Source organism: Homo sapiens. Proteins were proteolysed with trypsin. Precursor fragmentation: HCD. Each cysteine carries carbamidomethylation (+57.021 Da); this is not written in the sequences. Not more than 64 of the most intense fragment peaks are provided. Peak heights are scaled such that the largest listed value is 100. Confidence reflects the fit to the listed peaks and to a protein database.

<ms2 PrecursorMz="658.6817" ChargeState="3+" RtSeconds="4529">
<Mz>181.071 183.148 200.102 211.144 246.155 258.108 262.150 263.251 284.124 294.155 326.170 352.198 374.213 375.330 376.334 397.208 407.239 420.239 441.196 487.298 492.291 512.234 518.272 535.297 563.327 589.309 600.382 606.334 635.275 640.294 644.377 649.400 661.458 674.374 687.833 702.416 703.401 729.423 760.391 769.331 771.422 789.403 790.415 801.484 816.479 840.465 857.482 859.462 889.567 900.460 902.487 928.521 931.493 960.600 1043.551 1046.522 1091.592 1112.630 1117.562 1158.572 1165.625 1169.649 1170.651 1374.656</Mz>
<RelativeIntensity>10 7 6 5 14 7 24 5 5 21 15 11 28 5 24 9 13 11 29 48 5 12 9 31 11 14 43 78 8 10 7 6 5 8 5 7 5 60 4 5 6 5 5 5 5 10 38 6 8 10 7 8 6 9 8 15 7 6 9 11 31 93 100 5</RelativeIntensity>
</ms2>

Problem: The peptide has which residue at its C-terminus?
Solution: That is arginine (R).

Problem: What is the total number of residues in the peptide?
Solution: The peptide has 17 residues.

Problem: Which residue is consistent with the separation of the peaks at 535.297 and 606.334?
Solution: A difference of 71.037 is observed; it matches alanine (A), residue mass 71.037.

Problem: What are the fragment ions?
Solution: 246.155 is y(2); 374.213 is y(3); 487.298 is y(4); 600.382 is y(5); 729.423 is y(6); 857.482 is y(7); 928.521 is y(8); 1043.551 is y(9); 1158.572 is y(10); 181.071 is b(1); 294.155 is b(2); 407.239 is b(3); 535.297 is b(4); 606.334 is b(5); 352.198 is b(6)^2; 931.493 is b(8); 1046.522 is b(9); 1117.562 is b(10); 1374.656 is b(12); 687.833 is b(12)^2; 900.460 is b(16)^2; 420.239 is y(7)-H2O^2; 518.272 is b(4)-NH3; 589.309 is b(5)-NH3; 183.148 is PL-CO internal; 200.102 is QA internal; 211.144 is PL internal; 258.108 is QE internal; 326.170 is PLD internal; 397.208 is APLD internal; 441.196 is PLDD internal; 512.234 is PLDDA internal; 640.294 is PLDDAQ internal

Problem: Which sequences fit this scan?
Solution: [+43.0058]-HLLQAPLDDAQEILQAR
Certainty: 99%
Alternative assignments: none in contention

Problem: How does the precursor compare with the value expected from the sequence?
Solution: Since the calculated m/z is 658.6850, the error works out to -4.9 ppm.

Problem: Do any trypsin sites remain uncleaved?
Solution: No site was missed.